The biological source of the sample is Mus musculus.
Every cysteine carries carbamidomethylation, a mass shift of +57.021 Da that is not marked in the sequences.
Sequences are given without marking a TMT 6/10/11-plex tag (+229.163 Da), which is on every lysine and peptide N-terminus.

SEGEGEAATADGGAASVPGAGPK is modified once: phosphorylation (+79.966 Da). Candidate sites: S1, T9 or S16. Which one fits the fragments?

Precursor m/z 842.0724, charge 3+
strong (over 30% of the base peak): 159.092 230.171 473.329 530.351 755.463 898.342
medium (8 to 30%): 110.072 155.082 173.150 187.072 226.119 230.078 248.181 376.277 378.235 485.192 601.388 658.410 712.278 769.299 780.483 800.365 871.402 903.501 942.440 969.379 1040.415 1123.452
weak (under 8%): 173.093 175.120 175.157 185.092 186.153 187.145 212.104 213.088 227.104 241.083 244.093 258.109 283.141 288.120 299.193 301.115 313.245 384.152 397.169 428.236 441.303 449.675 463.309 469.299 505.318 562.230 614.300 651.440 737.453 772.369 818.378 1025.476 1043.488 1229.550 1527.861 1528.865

The site is S1: S[Phospho]EGEGEAATADGGAASVPGAGPK. ion(s): b4 at 712.278, b6 at 898.342 and b7 at 969.379 | fits: S1 | does not fit: T9. b4 at 712.278, b6 at 898.342 and b7 at 969.379 will fit S1 but will not fit S16.

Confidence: 99%
What each peak is: 376.277 -> y1, 473.329 -> y2, 530.351 -> y3, 601.388 -> y4, 658.410 -> y5, 755.463 -> y6, 378.235 -> y6^2+, 397.169 -> b1, 712.278 -> b4, 769.299 -> b5, 898.342 -> b6, 969.379 -> b7, 1040.415 -> b8, 428.236 -> b2-98, 614.300 -> b4-98, 800.365 -> b6-98, 871.402 -> b7-98, 942.440 -> b8-98, 1043.488 -> b9-98, 1123.452 -> b9-18, 1229.550 -> b11-98, 155.082 -> int. PG, 173.093 -> int. AT, 187.072 -> int. EG, 226.119 -> int. PGA, 230.078 -> int. DGG, 244.093 -> int. GEG, 258.109 -> int. GEA, 283.141 -> int. PGAG, 288.120 -> int. TAD, 301.115 -> int. ADGG, 230.171 -> whole tag